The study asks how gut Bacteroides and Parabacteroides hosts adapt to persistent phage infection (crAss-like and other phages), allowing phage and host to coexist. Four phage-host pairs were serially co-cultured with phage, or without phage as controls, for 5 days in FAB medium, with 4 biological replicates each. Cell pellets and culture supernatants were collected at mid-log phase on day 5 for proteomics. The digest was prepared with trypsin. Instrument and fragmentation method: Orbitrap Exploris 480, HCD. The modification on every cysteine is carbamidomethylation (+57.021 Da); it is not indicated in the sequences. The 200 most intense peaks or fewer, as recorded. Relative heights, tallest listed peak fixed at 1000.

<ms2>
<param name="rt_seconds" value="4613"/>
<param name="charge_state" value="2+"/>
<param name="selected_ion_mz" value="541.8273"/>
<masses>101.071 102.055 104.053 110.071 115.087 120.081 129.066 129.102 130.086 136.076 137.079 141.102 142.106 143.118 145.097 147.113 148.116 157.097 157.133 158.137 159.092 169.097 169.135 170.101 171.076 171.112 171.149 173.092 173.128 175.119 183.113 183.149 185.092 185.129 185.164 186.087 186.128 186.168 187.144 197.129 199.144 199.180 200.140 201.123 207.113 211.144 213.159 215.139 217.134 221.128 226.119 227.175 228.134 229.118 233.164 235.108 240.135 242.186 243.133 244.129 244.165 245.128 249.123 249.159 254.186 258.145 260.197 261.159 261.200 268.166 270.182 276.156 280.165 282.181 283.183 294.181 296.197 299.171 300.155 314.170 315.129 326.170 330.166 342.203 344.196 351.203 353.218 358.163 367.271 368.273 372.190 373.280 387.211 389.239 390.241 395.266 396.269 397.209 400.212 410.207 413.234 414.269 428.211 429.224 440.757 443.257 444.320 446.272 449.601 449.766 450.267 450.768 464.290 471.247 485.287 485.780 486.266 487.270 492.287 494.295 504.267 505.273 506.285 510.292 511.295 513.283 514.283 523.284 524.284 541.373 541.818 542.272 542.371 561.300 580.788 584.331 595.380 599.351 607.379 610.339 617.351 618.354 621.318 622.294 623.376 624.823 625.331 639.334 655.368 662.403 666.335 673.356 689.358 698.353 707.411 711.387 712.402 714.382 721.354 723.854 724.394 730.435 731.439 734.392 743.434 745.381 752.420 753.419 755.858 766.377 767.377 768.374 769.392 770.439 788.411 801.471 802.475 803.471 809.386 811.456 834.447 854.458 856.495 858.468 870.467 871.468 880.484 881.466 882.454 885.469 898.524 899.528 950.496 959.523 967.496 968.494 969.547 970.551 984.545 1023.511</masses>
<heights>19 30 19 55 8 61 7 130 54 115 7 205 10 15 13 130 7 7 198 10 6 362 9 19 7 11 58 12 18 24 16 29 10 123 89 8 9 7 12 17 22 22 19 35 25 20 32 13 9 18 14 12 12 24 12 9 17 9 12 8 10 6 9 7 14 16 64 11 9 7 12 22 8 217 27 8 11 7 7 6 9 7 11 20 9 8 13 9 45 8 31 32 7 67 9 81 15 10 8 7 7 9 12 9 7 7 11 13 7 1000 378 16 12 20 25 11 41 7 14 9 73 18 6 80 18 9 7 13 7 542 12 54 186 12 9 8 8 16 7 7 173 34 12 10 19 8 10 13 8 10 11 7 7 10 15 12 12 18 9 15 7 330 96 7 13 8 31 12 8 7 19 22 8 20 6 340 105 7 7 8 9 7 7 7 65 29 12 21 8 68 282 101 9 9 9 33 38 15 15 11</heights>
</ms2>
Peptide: LAPAILDLEK
Probability correct: 0.99
Chemical formula: C50H87N11O15
Error: +1.6 ppm
Backbone bonds with an ion: 9 of 9
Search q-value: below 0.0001
Neutral mass: 1081.640 Da
Stretches of unproven order: none
Marked peaks: y(1) at 147.113, y(2) at 276.156, y(3) at 389.239, y(4) at 504.267, y(5) at 617.351, y(6) at 730.435, y(7) at 801.471, y(8) at 898.524, y(8)^2 at 449.766, y(9)^2 at 485.287, b(2) at 185.129, b(3) at 282.181, b(4) at 353.218, y(1)-18 at 129.102, y(1)-17 at 130.086, y(2)-18 at 258.145, y(8)-18^2 at 440.757, a(2) at 157.133, a(3) at 254.186, int. AP-28 at 141.102, int. AP at 169.097, int. IL-28 at 199.180, int. LD-28 at 201.123, int. LE-28 at 215.139, int. IL at 227.175, int. LD at 229.118, int. APA at 240.135, int. LE at 243.133, int. ILD at 342.203, int. DLE at 358.163, int. PAIL at 395.266, int. LDLE at 471.247, int. PAILD at 510.292, int. PAILDL at 623.376, imm. E at 102.055, int. AP-28 isotope at 142.106, y(1) isotope at 148.116, a(2) isotope at 158.137, int. AP isotope at 170.101, b(3) isotope at 283.183, y(3) isotope at 390.241, int. PAIL isotope at 396.269, y(8)^2 isotope at 450.267, y(8)^2 2nd isotope at 450.768, y(4) isotope at 505.273, int. PAILD isotope at 511.295, y(5) isotope at 618.354, y(6) isotope at 731.439, y(7) isotope at 802.475, y(7) 2nd isotope at 803.471, y(8) isotope at 899.528